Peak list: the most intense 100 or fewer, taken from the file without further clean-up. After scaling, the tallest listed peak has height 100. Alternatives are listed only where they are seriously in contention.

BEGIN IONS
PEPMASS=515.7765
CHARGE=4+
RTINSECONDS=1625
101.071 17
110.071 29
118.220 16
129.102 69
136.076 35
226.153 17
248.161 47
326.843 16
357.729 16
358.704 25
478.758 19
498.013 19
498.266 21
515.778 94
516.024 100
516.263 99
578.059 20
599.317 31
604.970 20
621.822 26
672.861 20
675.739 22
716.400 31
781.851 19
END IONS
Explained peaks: 248.161 = y2 +TK, 716.400 = y6, 358.704 = y6^2+, 621.822 = y10^2+, 599.317 = b11^2+, 672.861 = b12^2+ +F, 604.970 = b16^3+, 129.102 = y1-H2O, 101.071 = a2, 515.778 = p^4+, 110.071 = imm(H), 136.076 = imm(Y)
Match: AGYKDGILHLEFPKNETK
Confidence: low
Close rivals: n/a

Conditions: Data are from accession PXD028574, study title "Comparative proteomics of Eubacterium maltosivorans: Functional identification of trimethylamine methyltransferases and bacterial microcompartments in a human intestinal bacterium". The analysed material came from Eubacterium maltosivorans. Sample details: material: cells; medium: basal medium with 2.5 g/L peptone and 2.5 g/L yeast extract; treatment: betaine; dose: 20 mM; time: late exponential phase. Enzyme used for proteolysis: trypsin. Instrument used: Orbitrap Exploris 480. Fragmentation used: HCD.